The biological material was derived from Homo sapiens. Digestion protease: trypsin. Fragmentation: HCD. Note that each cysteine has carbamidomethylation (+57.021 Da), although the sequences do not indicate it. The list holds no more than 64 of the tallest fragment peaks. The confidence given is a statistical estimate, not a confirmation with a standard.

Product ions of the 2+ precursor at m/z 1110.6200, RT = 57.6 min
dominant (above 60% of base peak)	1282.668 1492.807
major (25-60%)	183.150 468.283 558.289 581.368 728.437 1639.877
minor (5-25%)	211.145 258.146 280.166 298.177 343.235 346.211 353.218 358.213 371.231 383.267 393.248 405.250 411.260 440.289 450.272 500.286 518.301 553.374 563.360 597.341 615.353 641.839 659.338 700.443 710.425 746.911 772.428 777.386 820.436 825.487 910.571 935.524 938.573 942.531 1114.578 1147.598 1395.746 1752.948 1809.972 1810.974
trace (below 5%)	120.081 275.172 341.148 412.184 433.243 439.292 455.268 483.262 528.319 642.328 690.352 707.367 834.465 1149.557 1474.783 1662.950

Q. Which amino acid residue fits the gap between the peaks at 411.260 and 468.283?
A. Delta = 57.023; match: glycine (G) (residue mass 57.021).

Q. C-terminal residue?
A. K = lysine.

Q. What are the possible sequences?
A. {"PISLGIFPLPAGDGLLTPDAQK": "very high"}

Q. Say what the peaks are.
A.
ion	m/z
imm. F	120.081
a_2	183.150
b_2	211.145
y_2-NH3	258.146
y_2	275.172
b_3-H2O	280.166
b_3	298.177
int(PAGD)	341.148
y_3	346.211
int(IFP)	358.213
int(ISLG)	371.231
a_4	383.267
b_4-H2O	393.248
b_4	411.260
int(PDAQ)	412.184
a_5	440.289
b_5-H2O	450.272
int(FPLP)	455.268
b_5	468.283
a_6	553.374
y_5	558.289
b_6-H2O	563.360
b_6	581.368
y_13^2+	641.839
y_6	659.338
a_7	700.443
b_7-H2O	710.425
b_7	728.437
y_15^2+	746.911
y_7	772.428
y_16^2+	820.436
b_8	825.487
b_9	938.573
y_9	942.531
y_11	1114.578
y_13	1282.668
y_14	1395.746
y_15-H2O	1474.783
y_15	1492.807
y_16	1639.877
b_17	1662.950
y_17	1752.948
y_18	1809.972
y_18 iso1	1810.974

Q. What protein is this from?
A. C-Jun-amino-terminal kinase-interacting protein 4 (SPAG9, O60271), residues 201 to 222.